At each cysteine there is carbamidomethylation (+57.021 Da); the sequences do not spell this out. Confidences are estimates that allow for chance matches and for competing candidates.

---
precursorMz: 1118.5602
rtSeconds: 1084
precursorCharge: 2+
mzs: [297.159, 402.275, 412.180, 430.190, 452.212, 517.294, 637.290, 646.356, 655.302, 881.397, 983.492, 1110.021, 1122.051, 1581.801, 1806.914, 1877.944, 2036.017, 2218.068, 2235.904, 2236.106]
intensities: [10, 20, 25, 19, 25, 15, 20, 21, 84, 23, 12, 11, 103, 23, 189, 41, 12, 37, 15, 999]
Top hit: EAASAPQPEPSVDAQIQDALAK
How sure: highly likely, 90%
Modified residues: none; Elemental formula: C95H154N26O36; Monoisotopic mass: 2235.1019 Da; Precursor error: +1.8 ppm; Share of listed intensity explained: 87%; Cleavages seen: 6 of 21; Source protein: Uncharacterized protein (Amuc_0126, B2ULS6); Protein positions: 147-168; Taxon: Akkermansia muciniphila; Stretches of unproven order: E1-A2, A3-S4, P6-Q7, P8-E9, P10-Q17, D18-K22
Peak assignments: 517.294 -> y5 | 1581.801 -> y15 | 1806.914 -> y17 | 1877.944 -> y18 | 2036.017 -> y20 | 430.190 -> b5 | 655.302 -> b7 | 881.397 -> b9 | 412.180 -> b5-H2O | 637.290 -> b7-H2O | 2236.106 -> parent | 452.212 -> internal PQPE

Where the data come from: The sample derives from Akkermansia muciniphila ATCC BAA-835. Recorded for this sample: strain: ATCC BAA-835; treatment: monoculture; medium: BHI base medium; material: cell pellet; time: 24 h. Proteolysis: trypsin. The mass spectrometer was timsTOF Pro.